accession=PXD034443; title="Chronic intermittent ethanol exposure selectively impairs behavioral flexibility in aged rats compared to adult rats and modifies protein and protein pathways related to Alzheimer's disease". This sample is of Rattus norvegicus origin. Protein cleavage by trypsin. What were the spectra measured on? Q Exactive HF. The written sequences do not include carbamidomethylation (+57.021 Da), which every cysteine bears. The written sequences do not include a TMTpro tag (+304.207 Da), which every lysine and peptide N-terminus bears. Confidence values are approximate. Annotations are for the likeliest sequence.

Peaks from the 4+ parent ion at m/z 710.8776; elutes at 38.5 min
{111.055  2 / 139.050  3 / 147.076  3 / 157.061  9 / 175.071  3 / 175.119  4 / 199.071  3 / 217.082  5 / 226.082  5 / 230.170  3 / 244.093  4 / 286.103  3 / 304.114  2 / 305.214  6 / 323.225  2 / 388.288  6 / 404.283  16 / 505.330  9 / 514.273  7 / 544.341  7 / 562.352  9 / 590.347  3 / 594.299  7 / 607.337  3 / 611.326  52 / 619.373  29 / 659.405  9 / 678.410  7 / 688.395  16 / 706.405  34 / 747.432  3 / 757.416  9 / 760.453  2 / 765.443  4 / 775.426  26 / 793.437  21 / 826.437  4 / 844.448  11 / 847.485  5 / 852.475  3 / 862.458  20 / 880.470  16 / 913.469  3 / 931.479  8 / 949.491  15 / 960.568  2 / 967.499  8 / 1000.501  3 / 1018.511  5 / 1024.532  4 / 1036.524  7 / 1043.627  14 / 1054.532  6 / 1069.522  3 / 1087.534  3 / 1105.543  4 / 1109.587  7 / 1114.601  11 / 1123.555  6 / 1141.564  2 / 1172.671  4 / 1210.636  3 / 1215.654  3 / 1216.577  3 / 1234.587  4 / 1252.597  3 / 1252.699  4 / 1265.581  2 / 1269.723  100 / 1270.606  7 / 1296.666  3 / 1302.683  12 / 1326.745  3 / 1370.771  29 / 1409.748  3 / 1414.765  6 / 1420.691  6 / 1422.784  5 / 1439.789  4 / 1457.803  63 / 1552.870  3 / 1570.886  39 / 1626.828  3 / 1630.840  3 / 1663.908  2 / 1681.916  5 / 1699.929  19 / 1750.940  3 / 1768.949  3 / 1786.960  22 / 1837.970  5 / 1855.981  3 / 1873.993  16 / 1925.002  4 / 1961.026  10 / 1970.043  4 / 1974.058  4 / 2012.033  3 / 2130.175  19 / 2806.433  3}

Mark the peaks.
175.119 = y1 +R, 514.273 = y4 +PNQ, 611.326 = y5 +P, 1043.627 = y6 +K, 1172.671 = y7 +E, 1269.723 = y8 +P, 1370.771 = y9 +T, 1457.803 = y10 +S, 1570.886 = y11 +L, 1699.929 = y12 +E, 1786.960 = y13 +S, 1873.993 = y14 +S, 1961.026 = y15 +S, 1024.532 = y16++ +S, 404.283 = b1 +V, 505.330 = b2 +T, 562.352 = b3 +G, 619.373 = b4 +G, 706.405 = b5 +S, 793.437 = b6 +S, 880.470 = b7 +S, 967.499 = b8 +S, 1054.532 = b9 +S, 1141.564 = b10 +S, 1270.606 = b11 +E, 594.299 = y5-NH3, 1252.699 = y8-NH3, 1439.789 = y10-H2O, 1552.870 = y11-H2O, 1681.916 = y12-H2O, 1768.949 = y13-H2O, 1855.981 = y14-H2O, 544.341 = b3-H2O, 688.395 = b5-H2O, 775.426 = b6-H2O, 862.458 = b7-H2O, 949.491 = b8-H2O, 1036.524 = b9-H2O, 1123.555 = b10-H2O, 1252.597 = b11-H2O, 678.410 = a5, 765.443 = a6, 852.475 = a7, 147.076 = internal-SS-CO, 157.061 = internal-SS-H2O, 175.071 = internal-SS, 199.071 = internal-SE-H2O, 217.082 = internal-SE, 286.103 = internal-SSE-H2O, 304.114 = internal-SSE, 659.405 = internal-PEK, 760.453 = internal-TPEK, 305.214 = tag ion

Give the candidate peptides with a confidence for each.
VTGGSSSSSSELSTPEKPPNQR - 99%

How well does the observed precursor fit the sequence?
Calc. m/z 710.8775, error +0.1 ppm.

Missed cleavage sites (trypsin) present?
Count: 0.